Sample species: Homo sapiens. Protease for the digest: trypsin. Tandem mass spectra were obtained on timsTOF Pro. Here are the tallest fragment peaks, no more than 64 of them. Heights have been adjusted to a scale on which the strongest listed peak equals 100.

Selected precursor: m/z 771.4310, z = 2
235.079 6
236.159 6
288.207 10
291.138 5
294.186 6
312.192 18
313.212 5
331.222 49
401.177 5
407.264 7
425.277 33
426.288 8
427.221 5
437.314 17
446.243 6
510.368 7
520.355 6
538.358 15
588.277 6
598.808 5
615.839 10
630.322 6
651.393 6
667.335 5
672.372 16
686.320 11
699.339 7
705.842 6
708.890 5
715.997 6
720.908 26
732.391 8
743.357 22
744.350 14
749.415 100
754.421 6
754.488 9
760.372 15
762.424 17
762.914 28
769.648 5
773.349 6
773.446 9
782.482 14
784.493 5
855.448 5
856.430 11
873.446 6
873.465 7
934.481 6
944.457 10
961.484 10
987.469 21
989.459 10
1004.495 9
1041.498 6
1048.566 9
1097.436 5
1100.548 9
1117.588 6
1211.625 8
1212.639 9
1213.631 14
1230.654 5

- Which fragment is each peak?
  331.222 -> y2 +RR; 446.243 -> y3 +D; 760.372 -> y6 +GQE; 873.446 -> y7 +L; 1004.495 -> y8 +M; 1117.588 -> y9 +L; 1230.654 -> y10 +L; 615.839 -> y10²⁺; 672.372 -> y11²⁺ +L; 720.908 -> y12²⁺ +P; 312.192 -> b3 +TPL; 425.277 -> b4 +L; 538.358 -> b5 +L; 782.482 -> b7 +ML; 1211.625 -> b11; 686.320 -> y5-NH3; 743.357 -> y6-NH3; 855.448 -> y7-H2O; 856.430 -> y7-NH3; 987.469 -> y8-NH3; 1100.548 -> y9-NH3; 1212.639 -> y10-H2O; 1213.631 -> y10-NH3; 294.186 -> b3-H2O; 407.264 -> b4-H2O; 520.355 -> b5-H2O; 651.393 -> b6-H2O; 510.368 -> a5; 754.488 -> a7; 762.424 -> parent-H2O²⁺; 762.914 -> parent-NH3²⁺; 401.177 -> internal EDR; 437.314 -> internal PLLL

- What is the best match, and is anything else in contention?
  - TPLLLMLGQEDRR 0.99